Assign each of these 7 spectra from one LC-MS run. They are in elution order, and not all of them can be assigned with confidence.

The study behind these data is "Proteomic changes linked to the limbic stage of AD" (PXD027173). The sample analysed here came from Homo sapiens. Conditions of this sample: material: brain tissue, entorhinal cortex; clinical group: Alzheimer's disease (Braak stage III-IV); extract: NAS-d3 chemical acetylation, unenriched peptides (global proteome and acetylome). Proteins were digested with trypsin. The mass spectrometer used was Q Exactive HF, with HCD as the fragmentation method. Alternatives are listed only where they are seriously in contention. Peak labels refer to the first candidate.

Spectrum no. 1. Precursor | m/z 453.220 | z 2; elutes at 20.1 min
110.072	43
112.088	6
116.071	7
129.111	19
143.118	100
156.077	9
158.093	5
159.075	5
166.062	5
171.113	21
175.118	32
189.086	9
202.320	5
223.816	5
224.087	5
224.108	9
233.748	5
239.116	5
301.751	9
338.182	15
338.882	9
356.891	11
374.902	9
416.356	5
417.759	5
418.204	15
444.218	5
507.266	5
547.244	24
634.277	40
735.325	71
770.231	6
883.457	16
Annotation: y1 +R 175.118, y3 +NE 418.204, y4 +E 547.244, y5 +S 634.277, y6 +T 735.325, b2 +GI 171.113, y1-NH3 158.093, a2 143.118, precursor-H2O^2 444.218, int. TS 189.086, immonium R-NH3 112.088
Peptide call: GITSENER
Reliability: 0.90
Elemental formula: C35H60N12O16
Explained intensity: 61%
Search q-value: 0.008

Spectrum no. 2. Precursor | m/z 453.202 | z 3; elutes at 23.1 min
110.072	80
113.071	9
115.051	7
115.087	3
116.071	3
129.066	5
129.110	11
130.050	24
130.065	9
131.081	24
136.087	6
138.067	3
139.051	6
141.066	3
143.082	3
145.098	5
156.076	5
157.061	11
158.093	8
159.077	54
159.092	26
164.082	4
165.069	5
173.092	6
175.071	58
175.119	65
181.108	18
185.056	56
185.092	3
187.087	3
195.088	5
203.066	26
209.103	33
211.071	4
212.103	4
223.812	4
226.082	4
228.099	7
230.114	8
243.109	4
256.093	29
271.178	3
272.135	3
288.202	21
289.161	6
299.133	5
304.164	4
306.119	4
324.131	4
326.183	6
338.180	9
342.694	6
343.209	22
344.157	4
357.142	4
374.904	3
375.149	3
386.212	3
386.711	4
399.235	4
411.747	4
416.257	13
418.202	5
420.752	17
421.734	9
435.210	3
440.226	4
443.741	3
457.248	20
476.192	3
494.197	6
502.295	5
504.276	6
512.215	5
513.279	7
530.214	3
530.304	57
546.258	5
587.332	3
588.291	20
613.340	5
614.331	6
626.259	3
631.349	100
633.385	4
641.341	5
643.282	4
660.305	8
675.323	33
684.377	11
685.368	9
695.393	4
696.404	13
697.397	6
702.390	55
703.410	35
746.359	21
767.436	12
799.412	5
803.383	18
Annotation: y1 +R 175.119, y2 +N 289.161, y3 +E 418.202, y4 +Q 546.258, y5 +N 660.305, b2 +HG 195.088, b3 +E 324.131, b5 +ST 512.215, y1-NH3 158.093, y2-NH3 272.135, y5-NH3 643.282, b3-H2O 306.119, b5-H2O 494.197, immonium H 110.072, immonium W 159.092
Peptide call: HGESTWNQENR
Reliability: 0.95
Elemental formula: C55H80N20O21
Explained intensity: 18%
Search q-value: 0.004

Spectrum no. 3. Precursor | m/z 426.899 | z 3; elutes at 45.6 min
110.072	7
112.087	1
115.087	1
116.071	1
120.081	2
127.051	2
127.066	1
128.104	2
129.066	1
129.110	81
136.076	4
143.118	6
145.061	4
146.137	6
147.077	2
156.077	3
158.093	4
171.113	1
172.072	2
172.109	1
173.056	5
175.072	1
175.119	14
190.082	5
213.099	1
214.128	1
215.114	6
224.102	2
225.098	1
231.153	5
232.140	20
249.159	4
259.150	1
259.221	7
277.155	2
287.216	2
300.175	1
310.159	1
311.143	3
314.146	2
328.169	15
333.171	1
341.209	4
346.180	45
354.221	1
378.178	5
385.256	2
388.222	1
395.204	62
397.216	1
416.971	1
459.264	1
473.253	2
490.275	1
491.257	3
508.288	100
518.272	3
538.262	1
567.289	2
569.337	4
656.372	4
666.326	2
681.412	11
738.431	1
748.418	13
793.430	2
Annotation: y1 +R 175.119, y3 +PI 385.256, y5 +PS 569.337, y6 +S 656.372, y7 +H 793.430, y7^2 397.216, b2 +SS 175.072, y1-NH3 158.093, a2 147.077, immonium H 110.072, immonium R-NH3 112.087
Peptide call: SSTPLHSPSPIR
Reliability: 0.65

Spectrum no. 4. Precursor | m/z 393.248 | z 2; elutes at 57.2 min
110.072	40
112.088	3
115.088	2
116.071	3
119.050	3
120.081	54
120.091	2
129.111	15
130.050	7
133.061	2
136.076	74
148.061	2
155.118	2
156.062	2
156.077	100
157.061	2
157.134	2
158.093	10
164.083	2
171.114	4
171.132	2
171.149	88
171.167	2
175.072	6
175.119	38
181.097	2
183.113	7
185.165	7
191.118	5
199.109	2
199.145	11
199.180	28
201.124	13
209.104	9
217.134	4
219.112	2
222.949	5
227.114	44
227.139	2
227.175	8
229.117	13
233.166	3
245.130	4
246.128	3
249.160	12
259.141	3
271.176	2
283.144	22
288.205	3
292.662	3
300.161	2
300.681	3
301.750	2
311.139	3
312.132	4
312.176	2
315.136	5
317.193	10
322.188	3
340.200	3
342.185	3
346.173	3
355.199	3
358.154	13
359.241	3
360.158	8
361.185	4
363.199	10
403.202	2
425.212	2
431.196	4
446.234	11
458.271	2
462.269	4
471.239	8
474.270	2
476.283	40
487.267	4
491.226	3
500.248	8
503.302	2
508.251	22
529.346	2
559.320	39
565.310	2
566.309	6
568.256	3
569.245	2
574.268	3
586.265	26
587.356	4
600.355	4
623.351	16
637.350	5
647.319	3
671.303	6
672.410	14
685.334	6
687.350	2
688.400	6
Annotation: y1 +R 175.119, y3 +AA 317.193, y4 +E 446.234, y5 +L 559.320, y6 +L 672.410, b2 +IL 227.175, y1-NH3 158.093, a2 199.180, immonium R-NH3 112.088
Peptide call: ILLEAAR
Reliability: 0.65
Other candidates: ILIEAAR 0.05
I/L variants: identical fragment masses.

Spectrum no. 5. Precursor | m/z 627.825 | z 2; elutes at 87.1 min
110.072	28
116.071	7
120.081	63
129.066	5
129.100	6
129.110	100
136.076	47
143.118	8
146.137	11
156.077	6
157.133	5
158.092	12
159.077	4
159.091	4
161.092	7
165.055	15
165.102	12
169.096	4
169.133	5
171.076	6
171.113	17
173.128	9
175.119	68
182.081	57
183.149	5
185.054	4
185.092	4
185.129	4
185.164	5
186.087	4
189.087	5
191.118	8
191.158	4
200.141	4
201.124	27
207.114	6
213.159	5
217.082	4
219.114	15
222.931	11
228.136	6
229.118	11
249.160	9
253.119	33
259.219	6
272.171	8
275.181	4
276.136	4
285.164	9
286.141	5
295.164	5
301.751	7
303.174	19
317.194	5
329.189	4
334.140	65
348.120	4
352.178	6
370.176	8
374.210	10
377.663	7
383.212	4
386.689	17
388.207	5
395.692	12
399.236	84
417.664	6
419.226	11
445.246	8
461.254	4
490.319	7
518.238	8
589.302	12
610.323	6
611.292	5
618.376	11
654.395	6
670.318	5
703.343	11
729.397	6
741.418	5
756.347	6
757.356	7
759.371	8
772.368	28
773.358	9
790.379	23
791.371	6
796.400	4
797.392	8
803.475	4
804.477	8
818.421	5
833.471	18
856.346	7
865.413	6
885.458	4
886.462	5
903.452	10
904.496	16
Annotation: none
Peptide call: none found

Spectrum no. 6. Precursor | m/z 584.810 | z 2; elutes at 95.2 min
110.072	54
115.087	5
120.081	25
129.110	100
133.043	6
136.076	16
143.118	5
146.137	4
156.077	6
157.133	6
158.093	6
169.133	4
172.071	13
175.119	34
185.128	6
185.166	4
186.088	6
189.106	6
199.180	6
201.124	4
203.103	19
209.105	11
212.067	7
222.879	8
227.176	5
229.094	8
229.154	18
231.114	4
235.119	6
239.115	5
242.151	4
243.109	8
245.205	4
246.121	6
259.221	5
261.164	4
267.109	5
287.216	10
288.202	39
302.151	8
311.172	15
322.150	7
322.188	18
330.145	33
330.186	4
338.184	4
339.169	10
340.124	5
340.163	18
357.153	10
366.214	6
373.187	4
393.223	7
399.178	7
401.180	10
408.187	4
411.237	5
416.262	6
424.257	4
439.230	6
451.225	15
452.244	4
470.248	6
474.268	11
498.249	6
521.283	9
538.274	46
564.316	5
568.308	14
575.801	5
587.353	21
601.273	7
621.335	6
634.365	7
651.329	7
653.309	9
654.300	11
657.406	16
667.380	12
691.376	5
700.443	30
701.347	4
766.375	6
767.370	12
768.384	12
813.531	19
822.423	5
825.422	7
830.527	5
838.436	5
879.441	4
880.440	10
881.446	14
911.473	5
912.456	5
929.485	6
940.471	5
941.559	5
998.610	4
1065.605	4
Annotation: none
Peptide call: no peptide assigned

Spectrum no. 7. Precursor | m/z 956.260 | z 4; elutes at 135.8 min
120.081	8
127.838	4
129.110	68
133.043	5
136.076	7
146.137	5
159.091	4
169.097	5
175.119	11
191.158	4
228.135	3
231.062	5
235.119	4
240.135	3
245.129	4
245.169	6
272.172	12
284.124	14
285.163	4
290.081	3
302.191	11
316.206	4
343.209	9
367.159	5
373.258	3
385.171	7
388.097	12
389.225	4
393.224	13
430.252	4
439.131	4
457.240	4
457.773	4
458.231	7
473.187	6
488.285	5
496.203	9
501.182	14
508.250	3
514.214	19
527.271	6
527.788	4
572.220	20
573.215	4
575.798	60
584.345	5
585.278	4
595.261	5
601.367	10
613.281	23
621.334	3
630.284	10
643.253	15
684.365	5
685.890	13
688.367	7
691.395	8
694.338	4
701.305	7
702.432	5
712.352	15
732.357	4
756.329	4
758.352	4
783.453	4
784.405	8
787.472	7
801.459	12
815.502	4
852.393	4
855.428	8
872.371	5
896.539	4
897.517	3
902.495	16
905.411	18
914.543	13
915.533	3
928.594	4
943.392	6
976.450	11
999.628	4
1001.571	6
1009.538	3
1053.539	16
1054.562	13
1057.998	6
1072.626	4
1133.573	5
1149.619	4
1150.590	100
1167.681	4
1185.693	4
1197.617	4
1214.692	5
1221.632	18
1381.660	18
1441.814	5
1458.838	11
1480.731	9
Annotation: none
Peptide call: no reliable match